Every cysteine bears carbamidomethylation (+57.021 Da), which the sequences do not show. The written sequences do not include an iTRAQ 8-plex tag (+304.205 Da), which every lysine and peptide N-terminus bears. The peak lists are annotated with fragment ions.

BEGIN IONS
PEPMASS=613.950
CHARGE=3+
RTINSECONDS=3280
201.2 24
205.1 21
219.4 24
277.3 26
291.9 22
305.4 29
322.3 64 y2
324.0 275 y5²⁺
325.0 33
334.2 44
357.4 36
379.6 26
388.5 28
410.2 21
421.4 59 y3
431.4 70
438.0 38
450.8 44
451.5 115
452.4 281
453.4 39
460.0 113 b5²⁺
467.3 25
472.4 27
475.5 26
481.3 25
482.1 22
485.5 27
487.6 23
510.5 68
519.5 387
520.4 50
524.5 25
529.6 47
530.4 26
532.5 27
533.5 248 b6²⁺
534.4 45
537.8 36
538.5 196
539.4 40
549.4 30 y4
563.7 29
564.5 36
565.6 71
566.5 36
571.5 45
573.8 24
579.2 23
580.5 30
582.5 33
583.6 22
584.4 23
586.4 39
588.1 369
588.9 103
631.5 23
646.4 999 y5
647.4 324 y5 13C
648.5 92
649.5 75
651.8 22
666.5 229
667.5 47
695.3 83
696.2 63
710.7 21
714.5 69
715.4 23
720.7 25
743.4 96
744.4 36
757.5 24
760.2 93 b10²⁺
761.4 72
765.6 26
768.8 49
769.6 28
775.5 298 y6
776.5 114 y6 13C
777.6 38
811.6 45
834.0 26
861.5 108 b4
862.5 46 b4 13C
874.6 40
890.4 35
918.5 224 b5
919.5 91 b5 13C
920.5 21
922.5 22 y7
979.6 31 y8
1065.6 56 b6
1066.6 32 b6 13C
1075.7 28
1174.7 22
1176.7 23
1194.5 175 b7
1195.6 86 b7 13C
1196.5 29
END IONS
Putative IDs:
1. MFDM(diox)GFEPQVM(ox)R, medium, 65%
2. M(diox)FDMGFEPQVM(ox)R, very low, 20%
Source protein: Probable ATP-dependent RNA helicase DDX46 (Ddx46, Q62780); Residues: 534-545

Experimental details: Species sampled: Rattus rattus. Experimental condition: material: INS-1E insulinoma cells; strain: INS-1E. Peptides were produced with trypsin as the protease. The peptide ions were fragmented by CID; the mass spectrometer was LTQ Orbitrap Velos. Fragment tolerance: 0.5 m/z.